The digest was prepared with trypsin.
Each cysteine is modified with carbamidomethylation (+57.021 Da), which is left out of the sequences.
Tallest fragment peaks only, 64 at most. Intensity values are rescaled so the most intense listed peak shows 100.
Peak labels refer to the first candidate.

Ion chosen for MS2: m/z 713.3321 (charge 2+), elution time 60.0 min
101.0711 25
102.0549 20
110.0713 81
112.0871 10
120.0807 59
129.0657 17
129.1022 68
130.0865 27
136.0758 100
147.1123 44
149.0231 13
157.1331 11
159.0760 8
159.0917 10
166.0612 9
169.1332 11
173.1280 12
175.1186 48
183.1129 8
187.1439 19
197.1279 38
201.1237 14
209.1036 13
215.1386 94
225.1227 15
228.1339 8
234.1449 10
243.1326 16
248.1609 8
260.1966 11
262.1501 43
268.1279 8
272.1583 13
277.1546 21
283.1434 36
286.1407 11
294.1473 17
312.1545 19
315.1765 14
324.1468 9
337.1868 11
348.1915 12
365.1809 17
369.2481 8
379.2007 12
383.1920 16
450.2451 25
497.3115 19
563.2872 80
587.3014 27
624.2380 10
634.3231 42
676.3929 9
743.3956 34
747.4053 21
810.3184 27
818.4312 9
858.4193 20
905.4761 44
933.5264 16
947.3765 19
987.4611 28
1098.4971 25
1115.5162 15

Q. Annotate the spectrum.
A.
m/z 175.12: y1
m/z 450.25: y4
m/z 587.30: y5
m/z 743.40: y7
m/z 858.42: y8
m/z 987.46: y9
m/z 1115.52: y10
m/z 1098.50: y10-NH3
m/z 283.14: a2
m/z 101.07: immonium Q
m/z 102.05: immonium E
m/z 110.07: immonium H
m/z 112.09: immonium R-NH3
m/z 120.08: immonium F
m/z 136.08: immonium Y

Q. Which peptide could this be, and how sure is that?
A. YFQEN(deam)GVHGFAR
Certainty: almost certain, 99%